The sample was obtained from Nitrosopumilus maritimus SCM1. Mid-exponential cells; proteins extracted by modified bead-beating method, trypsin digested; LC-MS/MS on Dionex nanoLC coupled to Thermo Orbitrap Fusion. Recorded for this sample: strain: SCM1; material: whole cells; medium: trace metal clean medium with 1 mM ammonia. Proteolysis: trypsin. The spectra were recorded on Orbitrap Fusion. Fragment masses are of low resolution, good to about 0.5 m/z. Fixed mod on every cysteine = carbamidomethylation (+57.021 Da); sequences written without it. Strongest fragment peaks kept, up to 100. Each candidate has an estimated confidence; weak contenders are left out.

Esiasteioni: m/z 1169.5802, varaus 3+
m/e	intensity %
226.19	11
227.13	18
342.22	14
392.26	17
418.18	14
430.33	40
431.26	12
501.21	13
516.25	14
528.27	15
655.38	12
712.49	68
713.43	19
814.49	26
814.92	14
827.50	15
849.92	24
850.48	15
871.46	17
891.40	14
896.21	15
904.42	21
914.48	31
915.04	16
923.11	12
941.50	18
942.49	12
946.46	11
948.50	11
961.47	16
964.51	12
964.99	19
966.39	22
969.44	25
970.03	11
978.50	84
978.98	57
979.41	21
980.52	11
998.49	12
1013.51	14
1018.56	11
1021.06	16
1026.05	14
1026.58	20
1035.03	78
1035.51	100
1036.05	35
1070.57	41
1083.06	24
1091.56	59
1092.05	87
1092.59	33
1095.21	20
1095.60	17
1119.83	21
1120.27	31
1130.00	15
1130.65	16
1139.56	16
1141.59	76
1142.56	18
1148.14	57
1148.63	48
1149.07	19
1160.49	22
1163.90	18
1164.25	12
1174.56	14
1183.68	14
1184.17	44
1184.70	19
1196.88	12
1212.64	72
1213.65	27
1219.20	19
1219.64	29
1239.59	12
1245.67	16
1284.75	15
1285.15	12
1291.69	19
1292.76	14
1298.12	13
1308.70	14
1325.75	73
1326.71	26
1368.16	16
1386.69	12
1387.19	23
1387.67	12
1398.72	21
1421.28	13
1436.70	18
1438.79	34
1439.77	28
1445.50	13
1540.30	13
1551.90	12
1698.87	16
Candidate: ESTFSNPKPIEEHMAEQLILAAENDPNAPSVK (prob. 0.99)
PTMs: none
Calculated monoisotopic mass: 3505.7035 Da
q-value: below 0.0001
Species: Nitrosopumilus maritimus
Neutral mass: 3505.719 Da
Residues whose order the peaks leave open: E1-N6, P7-K8, P9-M14, P26-N27, P29-K32
Marked peaks: 430.33 y4, 431.26 y4 13C, 501.21 y5, 712.49 y7, 713.43 y7 13C, 814.49 b14++, 827.50 y8, 849.92 b15++, 891.40 b8, 914.48 b16++, 941.50 y9, 942.49 y9 13C, 969.44 b17-H2O++, 978.50 b17++, 1026.05 b18-H2O++, 1035.03 b18++, 1070.57 y10, 1091.56 b19++, 1141.59 y11, 1142.56 y11 13C, 1148.14 b20++, 1163.90 precursor-H2O+++, 1183.68 b21++, 1212.64 y12, 1219.20 b22++, 1308.70 y24++ or y13-NH3, 1325.75 y13, 1326.71 y13 13C, 1421.28 y26++, 1438.79 y14, 1439.77 y14 13C, 1551.90 y15, 1698.87 b15